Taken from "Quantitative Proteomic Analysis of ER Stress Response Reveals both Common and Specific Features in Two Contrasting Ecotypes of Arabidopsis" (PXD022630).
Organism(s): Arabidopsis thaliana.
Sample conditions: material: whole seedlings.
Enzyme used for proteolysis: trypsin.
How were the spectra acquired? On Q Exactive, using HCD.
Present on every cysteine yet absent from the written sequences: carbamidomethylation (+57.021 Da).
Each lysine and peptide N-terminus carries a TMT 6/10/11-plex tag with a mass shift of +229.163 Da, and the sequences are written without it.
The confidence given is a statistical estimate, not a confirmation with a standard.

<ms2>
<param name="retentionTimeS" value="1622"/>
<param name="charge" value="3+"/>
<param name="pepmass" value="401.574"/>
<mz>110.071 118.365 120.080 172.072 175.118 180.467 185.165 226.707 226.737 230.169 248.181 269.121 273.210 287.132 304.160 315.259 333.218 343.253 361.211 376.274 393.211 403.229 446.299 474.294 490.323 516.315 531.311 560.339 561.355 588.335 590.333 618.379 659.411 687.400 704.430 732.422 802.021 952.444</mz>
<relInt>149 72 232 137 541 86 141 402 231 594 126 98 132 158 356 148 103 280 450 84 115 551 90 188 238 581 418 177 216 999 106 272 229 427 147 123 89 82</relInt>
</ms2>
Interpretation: MIGGVLVER, probability 99%
PTMs: only the fixed ones | Theoretical neutral mass: 1201.7056 Da | Backbone bonds with an ion: 8 of 8 | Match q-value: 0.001 | Protein's organism: Arabidopsis thaliana
Identified fragments:
175.118	y(1)
304.160	y(2)
403.229	y(3)
516.315	y(4)
361.211	b(1)
474.294	b(2)
531.311	b(3)
588.335	b(4)
687.400	b(5)
287.132	y(2)-17
333.218	a(1)
446.299	a(2)
560.339	a(4)
659.411	a(5)
230.169	intact tag